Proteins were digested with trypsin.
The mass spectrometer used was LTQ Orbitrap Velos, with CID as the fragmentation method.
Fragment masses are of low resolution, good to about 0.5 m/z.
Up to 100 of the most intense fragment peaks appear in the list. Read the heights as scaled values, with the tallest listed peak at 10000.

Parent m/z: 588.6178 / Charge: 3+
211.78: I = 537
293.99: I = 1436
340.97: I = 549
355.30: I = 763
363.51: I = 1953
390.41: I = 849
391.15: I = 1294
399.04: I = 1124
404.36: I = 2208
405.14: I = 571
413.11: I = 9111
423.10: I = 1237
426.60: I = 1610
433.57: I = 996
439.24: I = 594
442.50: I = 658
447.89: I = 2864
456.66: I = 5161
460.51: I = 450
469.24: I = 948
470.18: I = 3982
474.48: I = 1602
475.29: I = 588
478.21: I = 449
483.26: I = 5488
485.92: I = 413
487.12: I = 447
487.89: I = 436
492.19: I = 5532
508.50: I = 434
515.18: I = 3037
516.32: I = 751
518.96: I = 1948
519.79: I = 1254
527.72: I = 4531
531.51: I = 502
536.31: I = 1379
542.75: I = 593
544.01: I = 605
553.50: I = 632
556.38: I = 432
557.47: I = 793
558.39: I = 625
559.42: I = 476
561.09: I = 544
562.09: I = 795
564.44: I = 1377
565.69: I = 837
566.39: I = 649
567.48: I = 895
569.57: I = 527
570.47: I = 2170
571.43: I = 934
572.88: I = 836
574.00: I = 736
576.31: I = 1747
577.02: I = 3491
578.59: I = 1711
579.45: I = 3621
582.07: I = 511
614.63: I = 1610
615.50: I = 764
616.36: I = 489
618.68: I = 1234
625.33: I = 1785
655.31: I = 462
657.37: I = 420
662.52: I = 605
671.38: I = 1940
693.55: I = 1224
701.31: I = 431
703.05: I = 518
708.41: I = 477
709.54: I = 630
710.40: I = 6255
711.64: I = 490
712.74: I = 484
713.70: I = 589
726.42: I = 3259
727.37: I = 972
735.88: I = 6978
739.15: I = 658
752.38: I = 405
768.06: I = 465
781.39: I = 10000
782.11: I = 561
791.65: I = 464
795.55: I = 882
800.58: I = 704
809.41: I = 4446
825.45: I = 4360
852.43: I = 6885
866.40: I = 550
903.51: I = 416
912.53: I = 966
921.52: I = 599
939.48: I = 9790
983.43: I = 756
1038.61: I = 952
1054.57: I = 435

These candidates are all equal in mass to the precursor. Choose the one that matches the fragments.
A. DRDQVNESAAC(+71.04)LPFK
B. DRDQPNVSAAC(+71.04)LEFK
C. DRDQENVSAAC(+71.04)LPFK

Option B: DRDQPNVSAAC(+71.04)LEFK. Ion types: b and y; matched: 10 for A, 31 for B and 9 for C.

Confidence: 99%
Ion assignments:
mz,ion
781.39,y6
939.48,y8
413.11,b7++
735.88,b13++
852.43,y7
710.40,y5
492.19,b9++
483.26,b9-H2O++
456.66,b8++
527.72,b10++
809.41,b14++
470.18,y8++
577.02,y10++
726.42,b6
515.18,b4
447.89,b8-H2O++
404.36,b7-H2O++
518.96,b10-H2O++
671.38,b12++
625.33,y11++
426.60,y7++
536.31,y4
423.10,y3
727.37,b6 isotope
912.53,b8
1038.61,y9
983.43,b9
516.32,b4 isotope
921.52,y8-H2O
1054.57,b10